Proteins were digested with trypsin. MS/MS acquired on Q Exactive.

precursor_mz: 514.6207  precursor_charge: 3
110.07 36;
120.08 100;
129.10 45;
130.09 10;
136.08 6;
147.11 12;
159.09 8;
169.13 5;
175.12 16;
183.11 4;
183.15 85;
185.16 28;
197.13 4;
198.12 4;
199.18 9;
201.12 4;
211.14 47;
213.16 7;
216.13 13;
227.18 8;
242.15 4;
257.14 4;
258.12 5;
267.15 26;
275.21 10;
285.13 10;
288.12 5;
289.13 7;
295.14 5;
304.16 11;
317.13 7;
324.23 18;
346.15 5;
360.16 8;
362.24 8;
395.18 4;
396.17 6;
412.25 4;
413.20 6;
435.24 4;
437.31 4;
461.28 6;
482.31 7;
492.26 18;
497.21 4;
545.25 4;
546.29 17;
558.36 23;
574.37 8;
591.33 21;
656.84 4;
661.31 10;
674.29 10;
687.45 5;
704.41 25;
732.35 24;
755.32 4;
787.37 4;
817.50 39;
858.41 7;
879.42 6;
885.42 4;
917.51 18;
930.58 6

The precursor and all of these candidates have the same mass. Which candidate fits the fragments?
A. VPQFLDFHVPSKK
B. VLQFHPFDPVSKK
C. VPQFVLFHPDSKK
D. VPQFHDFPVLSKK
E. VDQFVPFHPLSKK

Answer: B
Compare the matched b and y ions: 5 for A, 7 for B, 4 for C, 4 for D and 3 for E.

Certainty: 0.99
Assignments: 110.07 = immonium H; 120.08 = immonium F; 129.10 = y1-H2O; 130.09 = y1-NH3; 147.11 = y1; 185.16 = a2; 213.16 = b2; 275.21 = y2; 360.16 = PFD internal; 362.24 = y3; 412.25 = PVSK internal; 413.20 = QFH internal; 435.24 = b7^2+; 497.21 = HPFD internal; 558.36 = y5; 656.84 = y11-NH3^2+; 917.51 = y8